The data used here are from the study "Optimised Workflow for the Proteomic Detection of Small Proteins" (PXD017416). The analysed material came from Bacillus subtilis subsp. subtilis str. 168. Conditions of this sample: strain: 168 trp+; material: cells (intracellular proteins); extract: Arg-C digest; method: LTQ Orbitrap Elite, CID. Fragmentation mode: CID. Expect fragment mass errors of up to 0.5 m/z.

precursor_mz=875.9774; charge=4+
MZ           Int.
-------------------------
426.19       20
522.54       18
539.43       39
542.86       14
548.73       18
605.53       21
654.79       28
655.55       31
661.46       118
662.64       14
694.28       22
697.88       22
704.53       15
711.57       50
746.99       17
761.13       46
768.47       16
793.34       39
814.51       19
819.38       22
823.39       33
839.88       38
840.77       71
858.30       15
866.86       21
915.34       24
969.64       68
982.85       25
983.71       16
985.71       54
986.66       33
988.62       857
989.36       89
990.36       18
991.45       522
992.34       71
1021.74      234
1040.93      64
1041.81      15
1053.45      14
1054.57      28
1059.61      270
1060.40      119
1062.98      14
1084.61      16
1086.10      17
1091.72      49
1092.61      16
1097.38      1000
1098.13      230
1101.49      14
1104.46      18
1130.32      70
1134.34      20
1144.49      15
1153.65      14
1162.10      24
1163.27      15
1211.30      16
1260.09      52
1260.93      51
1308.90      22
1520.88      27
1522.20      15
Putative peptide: LVLNVGYSHPVEIVPEEGIEIEVPSQTKVVVK (0.90)
PTMs: none
Chemical formula: C160H262N38O49
Theoretical neutral mass: 3499.9178 Da
Mass error: -10.6 ppm
Bond coverage: 6 of 31
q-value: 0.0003
Taxon: Bacillus subtilis
Measured neutral mass: 3499.880 Da
Explained peaks: 539.43 b5 | 661.46 y18^3 | 694.28 y19^3 | 711.57 b13^2 | 761.13 b14^2 | 985.71 y9 | 986.66 y9+i | 988.62 y27^3 | 991.45 y18^2 | 1040.93 y19^2 | 1059.61 y29^3 | 1097.38 y20^2 | 1520.88 b14